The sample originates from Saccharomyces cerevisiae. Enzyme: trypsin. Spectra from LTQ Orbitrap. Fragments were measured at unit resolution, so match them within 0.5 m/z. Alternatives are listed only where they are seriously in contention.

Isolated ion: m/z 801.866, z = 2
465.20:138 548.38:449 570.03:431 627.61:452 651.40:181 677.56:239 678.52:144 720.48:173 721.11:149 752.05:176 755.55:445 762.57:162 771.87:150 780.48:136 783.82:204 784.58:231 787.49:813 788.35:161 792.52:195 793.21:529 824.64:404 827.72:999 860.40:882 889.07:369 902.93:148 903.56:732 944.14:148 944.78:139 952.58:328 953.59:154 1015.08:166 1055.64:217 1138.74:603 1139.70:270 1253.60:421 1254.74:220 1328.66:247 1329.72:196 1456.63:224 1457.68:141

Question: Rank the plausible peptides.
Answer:
1. YWDGEKFEC(cam)IQK: 0.99

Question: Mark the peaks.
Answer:
1138.74  y9
793.21  p-H2O++
627.61  y10++
548.38  y4
570.03  y9++
1253.60  y10
824.64  y6
952.58  y7
1139.70  y9 iso1
1328.66  b10
677.56  y5
1456.63  b11
1254.74  y10 iso1
1055.64  b8
1329.72  b10 iso1
651.40  b5
720.48  y11++
762.57  b6-NH3
953.59  y7 iso1
1457.68  b11 iso1
465.20  b3